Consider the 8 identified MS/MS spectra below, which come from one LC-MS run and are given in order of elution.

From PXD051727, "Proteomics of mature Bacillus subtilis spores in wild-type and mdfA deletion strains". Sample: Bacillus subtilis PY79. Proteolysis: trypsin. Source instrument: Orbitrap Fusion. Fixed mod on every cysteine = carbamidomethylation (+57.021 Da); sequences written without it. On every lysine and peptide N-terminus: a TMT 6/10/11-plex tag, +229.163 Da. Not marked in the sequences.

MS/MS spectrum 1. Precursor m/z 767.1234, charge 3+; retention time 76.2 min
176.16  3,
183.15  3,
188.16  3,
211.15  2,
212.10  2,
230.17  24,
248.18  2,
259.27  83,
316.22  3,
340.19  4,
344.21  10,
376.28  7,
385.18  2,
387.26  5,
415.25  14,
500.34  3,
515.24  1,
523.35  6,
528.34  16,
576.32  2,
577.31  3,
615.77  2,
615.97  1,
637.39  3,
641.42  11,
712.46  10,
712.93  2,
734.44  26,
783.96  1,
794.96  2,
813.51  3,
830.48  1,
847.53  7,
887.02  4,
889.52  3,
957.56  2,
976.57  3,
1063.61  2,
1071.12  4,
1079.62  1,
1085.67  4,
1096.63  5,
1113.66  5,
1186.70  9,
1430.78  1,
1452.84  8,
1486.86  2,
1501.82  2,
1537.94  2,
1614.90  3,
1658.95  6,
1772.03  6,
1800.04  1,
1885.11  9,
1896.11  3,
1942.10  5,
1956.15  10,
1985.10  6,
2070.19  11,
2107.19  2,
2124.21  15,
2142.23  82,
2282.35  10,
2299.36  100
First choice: NAIIATGSRPIELPNFK, confident, 99%
Molecular formula: C99[13C]8H177N25[15N]2O28
Calculated monoisotopic mass: 2298.3465 Da
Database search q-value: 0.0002
Protein: Dihydrolipoyl dehydrogenase (pdhD, P21880)
Organism: Bacillus subtilis
Neutral mass: 2298.348 Da
Explained peaks:
376.28 y1
523.35 y2
637.39 y3
734.44 y4
847.53 y5
976.57 y6
1186.70 y8
1486.86 y11
1658.95 y13
1772.03 y14
1885.11 y15
1956.15 y16
344.21 b1
415.25 b2
528.34 b3
641.42 b4
712.46 b5
813.51 b6
957.56 b8
1113.66 b9
1452.84 b12
1096.63 b9-NH3
316.22 a1
387.26 a2
500.34 a3
1085.67 a9
2299.36 parent
340.19 PIE internal
230.17 tag ion

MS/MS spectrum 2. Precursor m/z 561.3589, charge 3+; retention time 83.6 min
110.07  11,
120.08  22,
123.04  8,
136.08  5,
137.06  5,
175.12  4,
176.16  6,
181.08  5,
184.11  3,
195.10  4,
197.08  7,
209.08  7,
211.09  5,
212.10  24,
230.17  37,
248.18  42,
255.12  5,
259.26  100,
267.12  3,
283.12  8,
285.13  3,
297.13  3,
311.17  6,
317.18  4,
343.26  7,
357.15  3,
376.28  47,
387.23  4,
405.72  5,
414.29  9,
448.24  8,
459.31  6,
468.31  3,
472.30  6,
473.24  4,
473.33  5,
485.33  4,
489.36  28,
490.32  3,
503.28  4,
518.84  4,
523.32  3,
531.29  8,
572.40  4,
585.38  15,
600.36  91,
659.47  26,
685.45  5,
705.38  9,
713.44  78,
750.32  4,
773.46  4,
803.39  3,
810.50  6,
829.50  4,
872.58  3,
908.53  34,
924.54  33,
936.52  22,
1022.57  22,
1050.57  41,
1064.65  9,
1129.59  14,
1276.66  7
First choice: LAADIPNVVAIK, confident, 99%
Molecular formula: C72[13C]8H138N16[15N]2O20
Calculated monoisotopic mass: 1681.0544 Da
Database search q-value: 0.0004
Protein: 4-hydroxy-tetrahydrodipicolinate synthase (dapA, Q04796)
Organism: Bacillus subtilis
Neutral mass: 1681.055 Da
Explained peaks:
376.28 y1
489.36 y2
659.47 y4
872.58 y6
343.26 b1
414.29 b2
485.33 b3
600.36 b4
713.44 b5
810.50 b6
924.54 b7
685.45 a5
311.17 PNV internal
230.17 tag ion

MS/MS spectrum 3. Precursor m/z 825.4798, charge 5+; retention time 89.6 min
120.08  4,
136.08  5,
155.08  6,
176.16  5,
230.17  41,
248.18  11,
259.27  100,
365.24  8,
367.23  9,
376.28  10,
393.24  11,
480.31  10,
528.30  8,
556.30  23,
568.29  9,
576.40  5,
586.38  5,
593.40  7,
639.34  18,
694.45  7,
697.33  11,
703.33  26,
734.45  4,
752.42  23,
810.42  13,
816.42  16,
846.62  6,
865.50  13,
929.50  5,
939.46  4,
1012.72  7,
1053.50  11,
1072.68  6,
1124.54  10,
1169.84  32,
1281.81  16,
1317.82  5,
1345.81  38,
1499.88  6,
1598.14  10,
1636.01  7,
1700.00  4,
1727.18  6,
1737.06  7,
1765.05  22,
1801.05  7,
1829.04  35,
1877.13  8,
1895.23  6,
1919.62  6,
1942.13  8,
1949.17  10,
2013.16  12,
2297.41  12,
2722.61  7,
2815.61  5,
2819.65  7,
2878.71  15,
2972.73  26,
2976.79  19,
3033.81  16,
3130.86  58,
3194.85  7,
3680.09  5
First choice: YYM(ox)LLPGPPSELRPM(ox)FENEAKPLLLKK, fairly confident, 90%
Molecular formula: C181[13C]16H316N38[15N]4O48S2
Calculated monoisotopic mass: 4122.3437 Da
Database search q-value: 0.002
Protein: Putative competence-damage inducible protein (cinA, P46323)
Organism: Bacillus subtilis
Neutral mass: 4122.363 Da
Explained peaks:
376.28 y1
846.62 y3
1169.84 y6
1598.14 y8
1727.18 y9
576.40 y9+++
3194.85 y22
393.24 b1
556.30 b2
703.33 b3
816.42 b4
929.50 b5
2976.79 y20-CH4SO
3033.81 y21-CH4SO
3130.86 y22-CH4SO
639.34 b3-CH4SO
752.42 b4-CH4SO
865.50 b5-CH4SO
365.24 a1
528.30 a2
120.08 Imm-F
136.08 Imm-Y
230.17 tag ion
Likely also present: HILTFM(ox)KPGISEIAVANELEFYM(ox)R/4 at m/z 825.69, with b2 480.31, b3 593.40, b4 694.45, b7 1345.81, b9 1499.88, b11 1700.00, b12 1829.04, b13 1942.13, b14 2013.16

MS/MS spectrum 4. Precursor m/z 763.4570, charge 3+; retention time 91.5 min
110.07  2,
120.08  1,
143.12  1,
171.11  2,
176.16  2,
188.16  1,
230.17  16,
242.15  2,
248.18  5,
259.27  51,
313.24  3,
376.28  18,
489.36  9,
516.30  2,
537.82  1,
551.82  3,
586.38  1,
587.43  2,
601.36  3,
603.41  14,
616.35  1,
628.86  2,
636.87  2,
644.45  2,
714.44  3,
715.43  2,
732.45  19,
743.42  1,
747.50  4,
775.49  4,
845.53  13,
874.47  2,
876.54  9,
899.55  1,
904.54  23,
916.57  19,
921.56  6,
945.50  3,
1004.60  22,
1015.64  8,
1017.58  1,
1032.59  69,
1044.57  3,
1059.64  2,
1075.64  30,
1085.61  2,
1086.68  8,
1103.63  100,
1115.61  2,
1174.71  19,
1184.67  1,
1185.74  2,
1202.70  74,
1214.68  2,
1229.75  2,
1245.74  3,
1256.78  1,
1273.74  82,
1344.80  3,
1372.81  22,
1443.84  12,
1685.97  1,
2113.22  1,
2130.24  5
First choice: KGMEQAVAVAIENLK, confident, 99%
Molecular formula: C93[13C]12H181N22[15N]3O28S
Calculated monoisotopic mass: 2287.3542 Da
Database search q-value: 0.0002
Neutral mass: 2287.349 Da
Explained peaks:
376.28 y1
489.36 y2
603.41 y3
732.45 y4
845.53 y5
916.57 y6
1015.64 y7
1086.68 y8
1185.74 y9
1256.78 y10
587.43 b1
644.45 b2
775.49 b3
904.54 b4
1032.59 b5
1103.63 b6
1202.70 b7
1273.74 b8
1372.81 b9
1443.84 b10
1685.97 b12
586.38 y3-NH3
714.44 y4-H2O
715.43 y4-NH3
899.55 y6-NH3
628.86 b8-NH3++
747.50 a3
876.54 a4
1004.60 a5
1075.64 a6
1174.71 a7
1245.74 a8
1344.80 a9
143.12 AV-CO internal
171.11 AV internal
242.15 AVA internal
230.17 tag ion

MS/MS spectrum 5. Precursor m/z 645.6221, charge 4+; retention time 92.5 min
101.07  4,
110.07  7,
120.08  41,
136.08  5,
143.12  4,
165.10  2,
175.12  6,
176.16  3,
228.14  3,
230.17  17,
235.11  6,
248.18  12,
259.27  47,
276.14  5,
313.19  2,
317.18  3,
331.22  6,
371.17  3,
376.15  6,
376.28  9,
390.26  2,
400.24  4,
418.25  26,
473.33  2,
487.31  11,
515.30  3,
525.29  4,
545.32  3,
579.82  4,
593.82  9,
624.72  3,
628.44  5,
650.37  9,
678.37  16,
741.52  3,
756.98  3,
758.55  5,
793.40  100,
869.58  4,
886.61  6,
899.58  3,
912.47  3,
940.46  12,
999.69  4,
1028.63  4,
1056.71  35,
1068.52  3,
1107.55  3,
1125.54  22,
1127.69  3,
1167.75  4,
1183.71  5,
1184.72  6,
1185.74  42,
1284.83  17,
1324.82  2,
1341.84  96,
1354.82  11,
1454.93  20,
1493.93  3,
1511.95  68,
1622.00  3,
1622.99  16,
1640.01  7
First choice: TSPYDFQGLGVEGLQILKR, confident, 99%
Molecular formula: C112[13C]8H193N27[15N]2O33
Calculated monoisotopic mass: 2578.4525 Da
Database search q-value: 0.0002
Protein: Protein AroA(G) (aroA, P39912)
Organism: Bacillus subtilis
Neutral mass: 2578.459 Da
Explained peaks:
175.12 y1
758.55 y4
886.61 y5
999.69 y6
1056.71 y7
1284.83 y9
1341.84 y10
1454.93 y11
1511.95 y12
1640.01 y13
331.22 b1
418.25 b2
515.30 b3
678.37 b4
793.40 b5
940.46 b6
1068.52 b7
1125.54 b8
628.44 y3-NH3
741.52 y4-NH3
869.58 y5-NH3
1167.75 y8-H2O
1324.82 y10-NH3
1493.93 y12-H2O
1622.00 y13-H2O
1622.99 y13-NH3
400.24 b2-H2O
390.26 a2
487.31 a3
650.37 a4
912.47 a6
228.14 GLG internal
276.14 FQ internal
376.15 PYD internal
101.07 Imm-Q
120.08 Imm-F
136.08 Imm-Y
230.17 tag ion

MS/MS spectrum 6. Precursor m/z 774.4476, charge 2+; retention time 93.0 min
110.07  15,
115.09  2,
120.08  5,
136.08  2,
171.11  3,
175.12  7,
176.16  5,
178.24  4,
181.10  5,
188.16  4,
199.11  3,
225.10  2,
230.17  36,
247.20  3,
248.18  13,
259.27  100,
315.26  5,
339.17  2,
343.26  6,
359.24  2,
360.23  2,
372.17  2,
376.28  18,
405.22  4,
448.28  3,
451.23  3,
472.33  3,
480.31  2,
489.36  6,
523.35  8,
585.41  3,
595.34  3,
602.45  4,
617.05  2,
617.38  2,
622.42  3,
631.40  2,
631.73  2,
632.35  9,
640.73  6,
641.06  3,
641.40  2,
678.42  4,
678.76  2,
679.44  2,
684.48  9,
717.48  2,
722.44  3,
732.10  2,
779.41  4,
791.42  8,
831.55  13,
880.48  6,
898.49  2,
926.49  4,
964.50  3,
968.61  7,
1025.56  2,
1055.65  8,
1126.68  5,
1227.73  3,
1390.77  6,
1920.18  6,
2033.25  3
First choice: LSSDFFVFK, confident, 99%
Molecular formula: C70[13C]8H116N12[15N]2O18
Calculated monoisotopic mass: 1546.8801 Da
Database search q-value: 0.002
Protein: Heptaprenyl diphosphate synthase component 1 (hepS, P31112)
Organism: Bacillus subtilis
Neutral mass: 1546.881 Da
Explained peaks:
376.28 y1
523.35 y2
622.42 y3
343.26 b1
632.35 b4
779.41 b5
926.49 b6
1025.56 b7
315.26 a1
898.49 a6
120.08 Imm-F
230.17 tag ion

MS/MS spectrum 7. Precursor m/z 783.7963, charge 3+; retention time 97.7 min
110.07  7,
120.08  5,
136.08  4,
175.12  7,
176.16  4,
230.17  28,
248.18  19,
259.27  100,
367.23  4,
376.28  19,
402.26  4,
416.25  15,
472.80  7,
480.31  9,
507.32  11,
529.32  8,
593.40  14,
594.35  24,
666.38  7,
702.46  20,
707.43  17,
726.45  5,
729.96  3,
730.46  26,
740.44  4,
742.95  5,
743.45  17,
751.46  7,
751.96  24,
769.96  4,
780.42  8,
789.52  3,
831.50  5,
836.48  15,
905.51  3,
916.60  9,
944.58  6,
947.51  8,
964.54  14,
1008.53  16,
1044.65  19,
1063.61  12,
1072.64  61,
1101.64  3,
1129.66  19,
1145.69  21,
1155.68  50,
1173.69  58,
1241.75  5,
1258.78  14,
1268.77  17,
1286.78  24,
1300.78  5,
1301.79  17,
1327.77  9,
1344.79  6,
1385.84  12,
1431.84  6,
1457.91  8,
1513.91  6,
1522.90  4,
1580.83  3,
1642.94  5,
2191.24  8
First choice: KDELQTIVQELSMK, confident, 99%
Molecular formula: C95[13C]12H184N21[15N]3O31S
Calculated monoisotopic mass: 2348.3594 Da
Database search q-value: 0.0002
Protein: Chaperone protein DnaK (dnaK, P17820)
Organism: Bacillus subtilis
Neutral mass: 2348.367 Da
Explained peaks:
376.28 y1
507.32 y2
594.35 y3
707.43 y4
836.48 y5
964.54 y6
1063.61 y7
702.46 b2
831.50 b3
416.25 b3++
944.58 b4
472.80 b4++
1072.64 b5
1173.69 b6
1286.78 b7
1385.84 b8
1513.91 b9
1642.94 b10
947.51 y6-NH3
1155.68 b6-H2O
1268.77 b7-H2O
1044.65 a5
1145.69 a6
1258.78 a7
230.17 tag ion

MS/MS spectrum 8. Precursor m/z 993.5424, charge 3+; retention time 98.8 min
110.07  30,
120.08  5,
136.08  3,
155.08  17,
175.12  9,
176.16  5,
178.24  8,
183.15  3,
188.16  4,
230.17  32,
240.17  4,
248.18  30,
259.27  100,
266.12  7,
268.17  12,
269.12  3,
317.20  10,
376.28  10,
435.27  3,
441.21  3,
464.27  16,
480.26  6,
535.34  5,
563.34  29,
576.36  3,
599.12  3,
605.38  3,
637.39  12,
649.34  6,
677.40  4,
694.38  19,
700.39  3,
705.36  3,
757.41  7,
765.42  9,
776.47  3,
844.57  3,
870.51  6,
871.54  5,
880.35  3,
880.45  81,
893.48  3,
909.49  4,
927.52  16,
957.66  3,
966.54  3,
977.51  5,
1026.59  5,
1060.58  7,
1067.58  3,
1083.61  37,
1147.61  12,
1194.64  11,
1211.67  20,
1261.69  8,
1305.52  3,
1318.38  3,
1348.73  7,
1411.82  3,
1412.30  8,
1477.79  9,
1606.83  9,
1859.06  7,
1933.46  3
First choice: SFVMADLPGLIEGAHQGVGLGHQFLR, fairly confident, 90%
Molecular formula: C132[13C]4H213N36[15N]O36S
Calculated monoisotopic mass: 2977.5799 Da
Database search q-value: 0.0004
Protein: GTPase Obg (obg, P20964)
Organism: Bacillus subtilis
Neutral mass: 2977.605 Da
Explained peaks:
175.12 y1
435.27 y3
700.39 y5
757.41 y6
927.52 y8
1026.59 y9
1083.61 y10
1211.67 y11
1348.73 y12
317.20 b1
464.27 b2
563.34 b3
694.38 b4
765.42 b5
880.45 b6
1147.61 b9
1194.64 y11-NH3
535.34 a3
155.08 PG internal
266.12 HQ internal
268.17 LPG internal
110.07 Imm-H
120.08 Imm-F
230.17 tag ion